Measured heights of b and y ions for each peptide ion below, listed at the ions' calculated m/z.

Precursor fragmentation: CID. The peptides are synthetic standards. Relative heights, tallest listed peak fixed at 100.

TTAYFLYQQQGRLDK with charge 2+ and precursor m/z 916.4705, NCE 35
	262.140 : 2% "y2"
	375.224 : 4% "y3"
	422.735 : 2% "y7++"
	437.203 : 5% "b4"
	486.765 : 2% "y8++"
	531.325 : 8% "y4"
	568.296 : 6% "y9++"
	584.271 : 6% "b5"
	588.346 : 27% "y5"
	624.838 : 2% "y10++"
	697.356 : 8% "b6"
	698.373 : 36% "y11++"
	716.405 : 21% "y6"
	729.362 : 8% "b12++"
	779.904 : 37% "y12++"
	815.423 : 51% "y13++"
	843.418 : 14% "b14++"
	844.464 : 37% "y7"
	860.419 : 15% "b7"
	865.947 : 9% "y14++"
	972.522 : 40% "y8"
	988.477 : 5% "b8"
	1116.536 : 6% "b9"
	1135.585 : 100% "y9"
	1244.595 : 5% "b10"
	1248.670 : 51% "y10"
	1301.616 : 5% "b11"
	1395.738 : 31% "y11"
	1457.717 : 16% "b12"
	1558.801 : 6% "y12"
	1570.801 : 12% "b13"
	1629.838 : 2% "y13"
	1685.828 : 18% "b14"

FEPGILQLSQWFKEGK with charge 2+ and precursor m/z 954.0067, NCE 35
	461.272 : 1% "y4"
	544.277 : 1% "b5"
	608.340 : 2% "y5"
	657.361 : 1% "b6"
	682.372 : 1% "y11++"
	785.419 : 1% "b7"
	794.420 : 3% "y6"
	815.951 : 100% "y14++"
	880.954 : 2% "b15++"
	898.503 : 4% "b8"
	922.478 : 2% "y7"
	1009.510 : 7% "y8"
	1122.594 : 5% "y9"
	1250.653 : 5% "y10"
	1299.673 : 2% "b11"
	1363.737 : 7% "y11"
	1630.895 : 2% "y14"
	1703.879 : 1% "b14"

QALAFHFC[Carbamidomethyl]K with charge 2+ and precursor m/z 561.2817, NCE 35
	200.103 : 12% "b2"
	296.139 : 38% "y4++"
	307.143 : 25% "y2"
	313.187 : 38% "b3"
	384.224 : 25% "b4"
	405.192 : 25% "y6++"
	454.212 : 62% "y3"
	461.734 : 38% "y7++"
	488.229 : 12% "b8++"
	497.252 : 25% "y8++"
	531.293 : 38% "b5"
	591.271 : 88% "y4"
	668.352 : 25% "b6"
	738.339 : 100% "y5"
	809.376 : 100% "y6"
	815.420 : 25% "b7"
	922.460 : 88% "y7"
	975.451 : 25% "b8"

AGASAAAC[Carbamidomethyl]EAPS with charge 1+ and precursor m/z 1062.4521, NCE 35
	429.209 : 1% "b6"
	500.246 : 3% "b7"
	563.213 : 3% "y5"
	634.250 : 1% "y6"
	660.277 : 3% "b8"
	705.287 : 1% "y7"
	776.324 : 1% "y8"
	789.320 : 22% "b9"
	860.357 : 100% "b10"
	863.356 : 2% "y9"
	957.409 : 9% "b11"

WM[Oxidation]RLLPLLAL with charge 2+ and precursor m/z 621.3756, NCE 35
	203.139 : 2% "y2"
	316.223 : 2% "y3"
	407.226 : 2% "b6++"
	429.307 : 5% "y4"
	463.768 : 6% "b7++"
	490.223 : 6% "b3"
	520.310 : 21% "b8++"
	526.360 : 23% "y5"
	528.336 : 14% "y9++"
	555.828 : 100% "b9++"
	603.307 : 12% "b4"
	716.391 : 20% "b5"
	813.444 : 2% "b6"
	908.629 : 1% "y8"
	926.528 : 5% "b7"
	1039.612 : 6% "b8"
	1055.665 : 2% "y9"
	1110.649 : 2% "b9"

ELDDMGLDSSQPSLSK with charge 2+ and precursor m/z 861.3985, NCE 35
	347.229 : 4% "y3"
	358.161 : 1% "b3"
	417.222 : 1% "y8++"
	434.261 : 3% "y4"
	473.188 : 3% "b4"
	531.314 : 100% "y5"
	604.228 : 9% "b5"
	625.308 : 7% "y12++"
	659.372 : 10% "y6"
	661.250 : 6% "b6"
	682.822 : 2% "y13++"
	740.335 : 5% "y14++"
	746.404 : 18% "y7"
	774.334 : 18% "b7"
	833.436 : 30% "y8"
	889.361 : 9% "b8"
	948.463 : 59% "y9"
	976.393 : 6% "b9"
	1061.547 : 14% "y10"
	1063.425 : 7% "b10"
	1118.569 : 54% "y11"
	1191.483 : 36% "b11"
	1249.609 : 10% "y12"
	1364.636 : 4% "y13"
	1375.568 : 2% "b13"
	1479.663 : 7% "y14"
	1488.652 : 7% "b14"
	1575.684 : 3% "b15"

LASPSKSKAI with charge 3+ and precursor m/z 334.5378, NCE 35
	185.128 : 12% "b2"
	203.139 : 1% "y2"
	317.200 : 2% "y6++"
	365.727 : 15% "y7++"
	400.237 : 9% "b8++"
	409.243 : 94% "y8++"
	418.266 : 2% "y4"
	435.756 : 35% "b9++"
	444.761 : 100% "y9++"

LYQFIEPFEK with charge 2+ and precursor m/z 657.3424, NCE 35
	276.155 : 5% "y2"
	277.155 : 18% "b2"
	381.705 : 2% "y6++"
	405.213 : 33% "b3"
	423.224 : 2% "y3"
	520.277 : 100% "y4"
	552.282 : 32% "b4"
	600.800 : 14% "y9++"
	649.319 : 92% "y5"
	665.366 : 16% "b5"
	762.403 : 53% "y6"
	794.408 : 56% "b6"
	891.461 : 2% "b7"
	909.472 : 88% "y7"
	1037.530 : 51% "y8"
	1038.530 : 27% "b8"
	1167.572 : 17% "b9"
	1200.594 : 2% "y9"

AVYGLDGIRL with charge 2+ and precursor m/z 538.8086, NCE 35
	171.113 : 4% "b2"
	288.203 : 19% "y2"
	334.176 : 7% "b3"
	391.198 : 6% "b4"
	401.287 : 5% "y3"
	453.756 : 100% "y8++"
	458.309 : 13% "y4"
	473.261 : 50% "b9++"
	503.290 : 3% "y9++"
	504.282 : 18% "b5"
	573.336 : 27% "y5"
	619.309 : 10% "b6"
	676.330 : 3% "b7"
	686.420 : 8% "y6"
	743.441 : 26% "y7"
	789.414 : 12% "b8"
	906.504 : 29% "y8"
	945.515 : 4% "b9"

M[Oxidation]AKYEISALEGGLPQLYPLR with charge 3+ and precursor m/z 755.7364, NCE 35
	274.663 : 1% "y4++"
	385.256 : 45% "y3"
	443.761 : 40% "y7++"
	455.721 : 2% "b8++"
	500.303 : 3% "y8++"
	512.263 : 5% "b9++"
	528.814 : 1% "y9++"
	548.319 : 37% "y4"
	557.324 : 5% "y10++"
	576.784 : 12% "b10++"
	605.295 : 11% "b11++"
	621.846 : 9% "y11++"
	633.805 : 55% "b12++"
	639.281 : 4% "b5"
	661.403 : 9% "y5"
	678.388 : 5% "y12++"
	690.347 : 73% "b13++"
	713.906 : 2% "y13++"
	738.874 : 6% "b14++"
	789.462 : 3% "y6"
	802.903 : 7% "b15++"
	839.397 : 2% "b7"
	859.445 : 47% "b16++"
	886.515 : 100% "y7"
	910.434 : 7% "b8"
	940.977 : 88% "b17++"
	999.599 : 4% "y8"
	1023.518 : 4% "b9"
	1046.045 : 6% "b19++"
	1056.620 : 6% "y9"
	1113.641 : 9% "y10"
	1152.561 : 2% "b10"
	1242.684 : 2% "y11"
	1266.604 : 5% "b12"
	1379.688 : 10% "b13"

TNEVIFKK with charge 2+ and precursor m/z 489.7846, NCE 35
	147.113 : 9% "y1"
	216.098 : 44% "b2"
	275.208 : 9% "y2"
	345.140 : 38% "b3"
	382.239 : 3% "y6++"
	422.276 : 41% "y3"
	439.261 : 34% "y7++"
	444.209 : 31% "b4"
	535.360 : 59% "y4"
	557.293 : 12% "b5"
	634.429 : 69% "y5"
	704.361 : 12% "b6"
	763.471 : 100% "y6"
	832.456 : 6% "b7"
	877.514 : 6% "y7"